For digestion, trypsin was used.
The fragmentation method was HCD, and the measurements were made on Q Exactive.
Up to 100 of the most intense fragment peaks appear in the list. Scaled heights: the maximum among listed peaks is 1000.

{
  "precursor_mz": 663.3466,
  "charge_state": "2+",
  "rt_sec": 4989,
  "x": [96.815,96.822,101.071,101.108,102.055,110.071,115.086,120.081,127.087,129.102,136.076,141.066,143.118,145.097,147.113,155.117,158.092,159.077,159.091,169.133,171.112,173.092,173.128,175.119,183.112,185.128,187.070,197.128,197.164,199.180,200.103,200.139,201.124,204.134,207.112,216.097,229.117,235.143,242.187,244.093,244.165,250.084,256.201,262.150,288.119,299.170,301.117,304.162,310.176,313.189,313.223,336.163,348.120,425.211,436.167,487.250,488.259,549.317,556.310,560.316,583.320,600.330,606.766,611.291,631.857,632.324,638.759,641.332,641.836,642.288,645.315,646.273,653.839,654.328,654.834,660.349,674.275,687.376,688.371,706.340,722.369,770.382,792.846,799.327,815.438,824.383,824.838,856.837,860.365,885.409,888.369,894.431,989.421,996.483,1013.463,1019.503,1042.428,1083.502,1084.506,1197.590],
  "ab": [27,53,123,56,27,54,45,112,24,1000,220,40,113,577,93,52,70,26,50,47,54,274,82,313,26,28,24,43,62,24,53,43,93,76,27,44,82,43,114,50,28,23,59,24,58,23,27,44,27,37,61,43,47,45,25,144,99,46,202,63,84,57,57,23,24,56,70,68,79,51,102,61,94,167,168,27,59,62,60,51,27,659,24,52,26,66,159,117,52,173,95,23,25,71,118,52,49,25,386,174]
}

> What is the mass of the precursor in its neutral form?
1324.679 Da [(m/z − 1.00728) × 2].

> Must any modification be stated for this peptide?
No modifications to list.

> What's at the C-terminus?
Arginine, written R.

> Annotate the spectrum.
101.071 → Imm-Q
101.108 → a1
120.081 → Imm-F
136.076 → Imm-Y
158.092 → y1-NH3
175.119 → y1
242.187 → b2
262.150 → y2
313.189 → int. LAQ
313.223 → b3
425.211 → y3
556.310 → b5
654.834 → precursor-NH3^2
770.382 → y6
885.409 → y7
1013.463 → y8
1084.506 → y9
1197.590 → y10

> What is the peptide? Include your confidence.
* KLAQDPTFYSR (confidence 99%)